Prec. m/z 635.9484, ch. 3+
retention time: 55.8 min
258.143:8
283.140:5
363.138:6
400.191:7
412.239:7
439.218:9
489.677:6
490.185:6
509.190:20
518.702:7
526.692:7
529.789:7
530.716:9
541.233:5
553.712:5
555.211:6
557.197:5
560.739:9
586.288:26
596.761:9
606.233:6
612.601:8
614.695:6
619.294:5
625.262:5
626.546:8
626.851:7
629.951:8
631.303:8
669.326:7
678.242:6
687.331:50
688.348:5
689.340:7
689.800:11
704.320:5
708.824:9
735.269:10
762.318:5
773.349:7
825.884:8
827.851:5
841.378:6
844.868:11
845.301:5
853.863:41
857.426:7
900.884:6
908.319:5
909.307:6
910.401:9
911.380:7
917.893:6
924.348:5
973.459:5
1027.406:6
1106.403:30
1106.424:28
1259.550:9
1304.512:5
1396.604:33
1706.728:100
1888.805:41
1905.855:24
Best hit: AQYFHDDGDGITFYEK
Confidence: very high
Modified residues: none
Chemical formula: C87H116N20O29
Precursor mass error: +0.9 ppm
Cleavages seen: 10 of 15
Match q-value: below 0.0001
Neutral mass: 1904.823 Da
Order not shown by the fragments: Y3-F4, D7-D9, Y14-K16
Peak assignments: 439.218 is y(3) | 586.288 is y(4) | 687.331 is y(5) | 857.426 is y(7) | 1259.550 is y(11) | 1396.604 is y(12) | 1706.728 is y(14) | 853.863 is y(14)++ | 917.893 is y(15)++ | 762.318 is b(6) | 1106.424 is b(10) | 553.712 is b(10)++ | 258.143 is y(2)-H2O | 669.326 is y(5)-H2O | 689.800 is y(12)-H2O++ | 844.868 is y(14)-H2O++ | 629.951 is precursor-H2O+++

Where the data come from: Species: Flavobacterium johnsoniae. Sample details: medium: CYE medium. The proteins had been digested by trypsin. Instrument: timsTOF Pro.